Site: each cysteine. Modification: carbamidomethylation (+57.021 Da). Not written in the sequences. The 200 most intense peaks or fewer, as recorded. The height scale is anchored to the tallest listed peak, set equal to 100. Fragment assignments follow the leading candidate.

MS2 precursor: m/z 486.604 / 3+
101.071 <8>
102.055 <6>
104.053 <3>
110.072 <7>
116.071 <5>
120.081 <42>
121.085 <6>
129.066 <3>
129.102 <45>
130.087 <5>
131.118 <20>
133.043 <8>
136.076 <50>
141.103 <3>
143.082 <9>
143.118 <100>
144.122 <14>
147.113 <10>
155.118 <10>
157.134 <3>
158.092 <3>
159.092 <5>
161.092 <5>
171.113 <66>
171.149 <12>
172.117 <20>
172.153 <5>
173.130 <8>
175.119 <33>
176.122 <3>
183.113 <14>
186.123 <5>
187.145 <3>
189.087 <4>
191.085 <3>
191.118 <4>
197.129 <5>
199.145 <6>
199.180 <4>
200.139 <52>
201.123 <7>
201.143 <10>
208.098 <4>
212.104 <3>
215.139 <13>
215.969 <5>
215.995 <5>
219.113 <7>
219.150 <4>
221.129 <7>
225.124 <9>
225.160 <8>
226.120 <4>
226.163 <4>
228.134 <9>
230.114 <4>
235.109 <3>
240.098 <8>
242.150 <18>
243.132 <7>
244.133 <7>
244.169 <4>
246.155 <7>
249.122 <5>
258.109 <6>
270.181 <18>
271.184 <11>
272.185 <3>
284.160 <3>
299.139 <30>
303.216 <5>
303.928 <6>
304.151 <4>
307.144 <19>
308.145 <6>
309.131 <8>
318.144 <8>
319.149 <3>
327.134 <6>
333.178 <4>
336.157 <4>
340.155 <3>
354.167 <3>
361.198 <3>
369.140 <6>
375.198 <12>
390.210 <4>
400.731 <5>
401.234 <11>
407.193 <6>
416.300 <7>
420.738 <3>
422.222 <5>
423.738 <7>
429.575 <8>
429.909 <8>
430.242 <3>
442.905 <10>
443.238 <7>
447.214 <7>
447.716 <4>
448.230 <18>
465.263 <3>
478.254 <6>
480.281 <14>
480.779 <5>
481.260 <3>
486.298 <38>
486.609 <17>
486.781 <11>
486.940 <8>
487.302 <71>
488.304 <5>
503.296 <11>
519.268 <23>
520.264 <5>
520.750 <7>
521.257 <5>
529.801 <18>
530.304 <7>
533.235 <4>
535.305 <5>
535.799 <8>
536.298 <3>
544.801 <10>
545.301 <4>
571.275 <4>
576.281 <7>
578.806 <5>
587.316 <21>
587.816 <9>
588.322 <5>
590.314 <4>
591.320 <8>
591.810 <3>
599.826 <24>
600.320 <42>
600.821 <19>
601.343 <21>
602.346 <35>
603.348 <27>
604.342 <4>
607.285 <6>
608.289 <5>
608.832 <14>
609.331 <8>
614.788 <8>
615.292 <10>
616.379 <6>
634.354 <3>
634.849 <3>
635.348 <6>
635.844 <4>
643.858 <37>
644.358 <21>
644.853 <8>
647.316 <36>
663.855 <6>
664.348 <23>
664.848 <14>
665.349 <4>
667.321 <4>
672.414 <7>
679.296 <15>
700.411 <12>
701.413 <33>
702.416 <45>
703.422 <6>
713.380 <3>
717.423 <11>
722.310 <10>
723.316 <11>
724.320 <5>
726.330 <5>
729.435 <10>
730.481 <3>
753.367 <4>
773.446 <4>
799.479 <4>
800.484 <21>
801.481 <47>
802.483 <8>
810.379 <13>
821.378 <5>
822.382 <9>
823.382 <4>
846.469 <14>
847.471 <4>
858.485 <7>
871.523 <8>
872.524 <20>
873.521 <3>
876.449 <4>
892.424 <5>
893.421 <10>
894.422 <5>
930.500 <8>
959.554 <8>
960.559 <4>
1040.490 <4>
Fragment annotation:
101.071  imm. Q
102.055  imm. E
158.092  y1-17
175.119  y1
176.122  y1 iso1
225.124  b2-17
242.150  b2
375.198  y3
423.738  y7(2+)
480.281  y8(2+)
480.779  y8(2+) iso1
503.296  y4
535.799  y9-18(2+)
536.298  y9-18(2+) iso1
544.801  y9(2+)
545.301  y9(2+) iso1
599.826  y10-18(2+)
600.320  y10-17(2+)
600.821  y10-17(2+) iso1
608.832  y10(2+)
609.331  y10(2+) iso1
616.379  y5
663.855  y11-18(2+)
664.348  y11-17(2+)
664.848  y11-17(2+) iso1
665.349  y11-17(2+) iso2
717.423  y6
846.469  y7
847.471  y7 iso1
959.554  y8
960.559  y8 iso1
Sequence: LQQEIETLKAER (0.99)
Mods: none; Chemical formula: C62H108N18O22; Explained intensity: 16%; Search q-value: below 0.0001; Species: Mus musculus; Order not shown by the fragments: L1-Q2, A10-E11
Probable second peptide in the scan: VAVVNQIAR, 2+, precursor 485.30. Ions: b2 171.113, y2 246.155, b3 270.181, y4 487.302, y5 601.343, y6 700.411, y7 799.479

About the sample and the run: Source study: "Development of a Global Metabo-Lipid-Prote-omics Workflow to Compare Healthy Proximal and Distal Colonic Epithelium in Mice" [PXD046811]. The sample under study is from Mus musculus. Experimental condition: genotype: wild type; health: healthy. Digestion of the proteins employed trypsin. Instrument used: Q Exactive HF-X. Fragmentation used: HCD.